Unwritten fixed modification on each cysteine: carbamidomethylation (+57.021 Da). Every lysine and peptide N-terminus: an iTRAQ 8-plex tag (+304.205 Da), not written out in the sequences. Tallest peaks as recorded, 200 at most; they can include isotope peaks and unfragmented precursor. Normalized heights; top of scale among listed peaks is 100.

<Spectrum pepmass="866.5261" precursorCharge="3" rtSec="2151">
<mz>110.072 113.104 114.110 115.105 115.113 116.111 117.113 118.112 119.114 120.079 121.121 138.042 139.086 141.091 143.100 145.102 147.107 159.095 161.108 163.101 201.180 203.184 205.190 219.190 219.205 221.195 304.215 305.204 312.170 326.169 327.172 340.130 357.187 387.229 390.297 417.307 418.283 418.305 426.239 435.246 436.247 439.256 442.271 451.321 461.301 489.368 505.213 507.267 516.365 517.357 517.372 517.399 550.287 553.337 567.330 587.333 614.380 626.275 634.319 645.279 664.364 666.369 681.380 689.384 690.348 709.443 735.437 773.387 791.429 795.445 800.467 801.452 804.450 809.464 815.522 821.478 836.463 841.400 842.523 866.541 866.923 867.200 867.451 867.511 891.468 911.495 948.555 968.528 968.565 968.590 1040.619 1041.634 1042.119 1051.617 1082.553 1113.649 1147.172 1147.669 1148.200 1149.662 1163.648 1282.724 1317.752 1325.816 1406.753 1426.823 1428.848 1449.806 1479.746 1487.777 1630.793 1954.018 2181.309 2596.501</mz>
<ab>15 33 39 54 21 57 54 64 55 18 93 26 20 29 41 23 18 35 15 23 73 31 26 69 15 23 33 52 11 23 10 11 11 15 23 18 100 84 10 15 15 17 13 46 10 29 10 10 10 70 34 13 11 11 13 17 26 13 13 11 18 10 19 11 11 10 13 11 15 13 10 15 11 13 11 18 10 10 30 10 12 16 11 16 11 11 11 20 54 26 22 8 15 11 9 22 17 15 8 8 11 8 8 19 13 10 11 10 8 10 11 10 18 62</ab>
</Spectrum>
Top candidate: LVPIDLQNKPAWYK [90%]
Modifications: only the fixed ones; Formula: C102[13C]21H197N28[15N]3O29; Monoisotopic mass: 2596.5509 Da; Error: +2.1 ppm; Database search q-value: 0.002; Taxon: Arachis hypogaea; Observed mass: 2596.556 Da; Order not shown by the fragments: P3-D5, L6-K9
Identified fragments: tag reporter at 113.104, tag reporter at 114.110, tag reporter at 115.105, tag reporter at 115.113, tag reporter at 116.111, tag reporter at 117.113, tag reporter at 118.112, tag reporter at 119.114, tag reporter at 121.121, Imm-W at 159.095, a1 at 390.297, b1 at 418.305, y4(2+) at 436.247, y1 at 451.321, a2 at 489.368, b2 at 517.372, y2 at 614.380, y3 at 800.467, b9(2+) at 815.522, b5 at 842.523, y5 at 968.565

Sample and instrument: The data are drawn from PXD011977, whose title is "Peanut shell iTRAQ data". The sample is from Arachis hypogaea. The protein sample was treated with trypsin for digestion. For these measurements the instrument was TripleTOF 5600.